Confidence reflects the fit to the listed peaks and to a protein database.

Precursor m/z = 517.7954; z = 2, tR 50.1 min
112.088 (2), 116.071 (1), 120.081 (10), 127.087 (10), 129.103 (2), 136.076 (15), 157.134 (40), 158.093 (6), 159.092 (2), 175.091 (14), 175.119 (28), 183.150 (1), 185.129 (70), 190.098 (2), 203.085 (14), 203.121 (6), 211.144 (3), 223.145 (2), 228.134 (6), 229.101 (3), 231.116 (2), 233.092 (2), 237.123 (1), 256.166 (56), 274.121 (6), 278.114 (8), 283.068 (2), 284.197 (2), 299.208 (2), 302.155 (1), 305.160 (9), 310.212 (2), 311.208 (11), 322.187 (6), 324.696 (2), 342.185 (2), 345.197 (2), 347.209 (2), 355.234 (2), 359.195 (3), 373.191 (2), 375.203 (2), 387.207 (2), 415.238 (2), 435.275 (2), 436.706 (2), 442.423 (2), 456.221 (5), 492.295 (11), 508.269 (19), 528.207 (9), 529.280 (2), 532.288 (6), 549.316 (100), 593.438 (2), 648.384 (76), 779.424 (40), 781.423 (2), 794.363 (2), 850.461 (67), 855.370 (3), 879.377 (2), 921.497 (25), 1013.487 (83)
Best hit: LAAMVGGLFR
Match confidence: firm, 99%
Could also be: none in contention
PTMs: none | Elemental formula: C47H79N13O11S | Calculated mass: 1033.5743 Da | Mass error: +1.9 ppm | From protein: GDP-L-fucose synthase (GFUS, Q13630) | Observed mass: 1033.576 Da | Order taken from the database: none
Fragment ions: 112.09 R-NH3 immonium | 120.08 F immonium | 157.13 a2 | 158.09 y1-NH3 | 175.09 internal AM-CO | 175.12 y1 | 185.13 b2 | 203.09 internal AM | 203.12 internal MV-CO | 228.13 internal GGL | 231.12 internal MV | 256.17 b3 | 274.12 internal AAM | 302.16 internal AMV | 305.16 y2-NH3 | 322.19 y2 | 324.70 y6^2 | 373.19 internal AAMV | 375.20 internal GGLF | 387.21 b4 | 435.28 y3 | 492.30 y4 | 532.29 y5-NH3 | 549.32 y5 | 648.38 y6 | 779.42 y7 | 850.46 y8 | 921.50 y9

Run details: Origin (species): Homo sapiens. Precursor fragmentation: HCD.